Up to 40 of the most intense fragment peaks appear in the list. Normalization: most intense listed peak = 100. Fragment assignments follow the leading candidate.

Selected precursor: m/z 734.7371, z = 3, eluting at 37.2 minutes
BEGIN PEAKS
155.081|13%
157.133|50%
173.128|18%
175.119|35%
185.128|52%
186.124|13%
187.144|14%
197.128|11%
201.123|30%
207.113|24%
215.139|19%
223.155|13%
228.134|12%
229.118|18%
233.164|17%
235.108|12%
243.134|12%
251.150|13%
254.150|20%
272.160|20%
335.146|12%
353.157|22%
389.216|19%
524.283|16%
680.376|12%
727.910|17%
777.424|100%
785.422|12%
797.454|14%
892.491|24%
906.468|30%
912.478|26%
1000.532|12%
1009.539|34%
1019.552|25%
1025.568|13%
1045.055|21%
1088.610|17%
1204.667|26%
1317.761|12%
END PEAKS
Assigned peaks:
y1 +R: 175.119
y4 +YVS: 524.283
y6 +GV: 680.376
y7 +P: 777.424
y7²⁺: 389.216
y8 +E: 906.468
y9 +L: 1019.552
y10 +K(+57.02): 1204.667
y11 +I: 1317.761
y12²⁺ +H: 727.910
y13²⁺ +D: 785.422
y15²⁺ +TI: 892.491
y17²⁺ +SF: 1009.539
y18²⁺ +A: 1045.055
b2 +IA: 185.128
b3 +S: 272.160
y17-H2O²⁺: 1000.532
b3-H2O: 254.150
a2: 157.133
int. PG: 155.081
int. TI-CO: 187.144
int. TI-H2O: 197.128
int. ID-CO: 201.123
int. SF-CO: 207.113
int. TI: 215.139
int. HI-CO: 223.155
int. ID: 229.118
int. SF: 235.108
int. LE: 243.134
int. HI: 251.150
Plausible peptides:
1) IASFTIDHIK(+57.02)LEPGVYVSR [90%]
Formula: C101H160N26O29
Calculated mass: 2201.1845 Da
Cleavages seen: 14 of 18
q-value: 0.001
Organism: Roseburia intestinalis

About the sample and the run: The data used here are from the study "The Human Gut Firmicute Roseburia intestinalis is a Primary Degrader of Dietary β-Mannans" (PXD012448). Source species: Roseburia intestinalis L1-82. Sample details: strain: L1-82; genome: PRJNA30005; medium: YCFA with 0.5% glucose; time: mid-exponential phase. Protein cleavage by trypsin. Instrument: Q Exactive (fragmentation by HCD).